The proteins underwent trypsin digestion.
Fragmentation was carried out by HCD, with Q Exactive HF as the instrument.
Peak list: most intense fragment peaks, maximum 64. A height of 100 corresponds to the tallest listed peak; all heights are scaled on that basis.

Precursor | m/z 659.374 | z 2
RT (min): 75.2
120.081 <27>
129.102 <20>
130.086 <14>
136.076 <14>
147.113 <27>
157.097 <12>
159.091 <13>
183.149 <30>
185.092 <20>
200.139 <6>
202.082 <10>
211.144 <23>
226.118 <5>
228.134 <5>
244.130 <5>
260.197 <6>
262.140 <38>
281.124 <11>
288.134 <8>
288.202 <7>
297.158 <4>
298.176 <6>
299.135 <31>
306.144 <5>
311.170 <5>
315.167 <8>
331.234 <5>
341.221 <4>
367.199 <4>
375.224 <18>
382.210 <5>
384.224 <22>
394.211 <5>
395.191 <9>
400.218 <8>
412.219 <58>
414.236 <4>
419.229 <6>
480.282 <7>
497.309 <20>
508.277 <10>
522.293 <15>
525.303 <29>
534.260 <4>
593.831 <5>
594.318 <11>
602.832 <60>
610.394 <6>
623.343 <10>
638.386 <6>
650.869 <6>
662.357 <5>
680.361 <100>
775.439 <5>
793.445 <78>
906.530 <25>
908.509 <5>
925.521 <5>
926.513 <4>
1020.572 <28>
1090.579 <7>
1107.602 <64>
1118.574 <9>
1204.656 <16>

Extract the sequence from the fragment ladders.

At charge 2+, a precursor m/z of 659.374 gives a neutral mass of 1316.733 Da.

y ladder as read from the C-terminus, with water plus a proton (19.018) as the base:
y1 147.113: +128.095 = K
y2 262.140: +115.027 = D
y3 375.224: +113.084 = L/I
y4 522.293: +147.069 = F
y5 623.343: +101.050 = T
y6 680.361: +57.018 = G
y7 793.445: +113.084 = L/I
y8 906.530: +113.085 = L/I
y9 1020.572: +114.042 = N
y10 1107.602: +87.030 = S
y11 1204.656: +97.054 = P
Going from the last y ion to the whole peptide (MH+): 113.08 = L/I

With a proton (1.007) as the starting point, the b ladder from the N-terminus reads:
b2 211.144: +210.137 = a gap (could be L/I + P, in either order)
b3 298.176: +87.032 = S
b4 412.219: +114.043 = N
b5 525.303: +113.084 = L/I
b6 638.386: +113.083 = L/I

matched_peptide = LPSNLIGTFIDK; calculated_mass = 1316.734 Da. These steps cannot tell L from I.

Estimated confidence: 99%
Assigned peaks:
| m/z | ion |
|---|---|
| 120.081 | immonium F |
| 129.102 | y1-H2O |
| 130.086 | y1-NH3 |
| 147.113 | y1 |
| 157.097 | int(PS-CO) |
| 183.149 | a2 |
| 185.092 | int(PS) |
| 200.139 | int(NL-CO) |
| 202.082 | int(SN) |
| 211.144 | b2 |
| 228.134 | int(NL) |
| 244.130 | y2-H2O |
| 262.140 | y2 |
| 281.124 | int(PSN-H2O) |
| 288.134 | int(GTF-H2O) |
| 297.158 | int(SNL-H2O) |
| 298.176 | b3 |
| 299.135 | int(PSN) |
| 306.144 | int(GTF) |
| 315.167 | int(SNL) |
| 341.221 | int(NLI) |
| 375.224 | y3 |
| 384.224 | a4 |
| 394.211 | b4-H2O |
| 395.191 | b4-NH3 |
| 412.219 | b4 |
| 419.229 | int(IGTF) |
| 497.309 | a5 |
| 508.277 | b5-NH3 |
| 522.293 | y4 |
| 525.303 | b5 |
| 593.831 | y11-H2O(2+) |
| 594.318 | y11-NH3(2+) |
| 602.832 | y11(2+) |
| 610.394 | a6 |
| 623.343 | y5 |
| 638.386 | b6 |
| 662.357 | y6-H2O |
| 680.361 | y6 |
| 775.439 | y7-H2O |
| 793.445 | y7 |
| 906.530 | y8 |
| 925.521 | b9-H2O |
| 1020.572 | y9 |
| 1090.579 | y10-NH3 |
| 1107.602 | y10 |
| 1204.656 | y11 |